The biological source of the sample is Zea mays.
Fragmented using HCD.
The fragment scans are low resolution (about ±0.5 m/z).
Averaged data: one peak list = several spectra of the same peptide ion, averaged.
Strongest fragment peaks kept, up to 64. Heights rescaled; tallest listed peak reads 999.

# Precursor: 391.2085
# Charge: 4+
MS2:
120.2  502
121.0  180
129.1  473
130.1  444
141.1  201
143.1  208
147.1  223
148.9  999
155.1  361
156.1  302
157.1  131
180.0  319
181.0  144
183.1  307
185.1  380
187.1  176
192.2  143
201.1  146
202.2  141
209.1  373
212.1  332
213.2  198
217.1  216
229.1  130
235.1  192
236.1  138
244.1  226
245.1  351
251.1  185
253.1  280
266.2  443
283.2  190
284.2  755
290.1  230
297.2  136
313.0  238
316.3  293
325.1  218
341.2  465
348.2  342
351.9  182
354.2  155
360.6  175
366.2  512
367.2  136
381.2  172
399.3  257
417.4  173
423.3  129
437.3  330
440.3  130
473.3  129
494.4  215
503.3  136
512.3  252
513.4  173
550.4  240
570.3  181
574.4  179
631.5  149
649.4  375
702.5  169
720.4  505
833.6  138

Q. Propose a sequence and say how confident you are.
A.
1. AAFPGGEVIAHLDHK 0.99

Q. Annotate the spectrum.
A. 147.1 y1; 284.2 y2; 399.3 y3; 512.3 y4; 649.4 y5; 720.4 y6; 833.6 y7; 417.4 y7^2; 143.1 b2; 290.1 b3; 129.1 y1-H2O; 266.2 y2-H2O; 381.2 y3-H2O; 120.2 Imm-F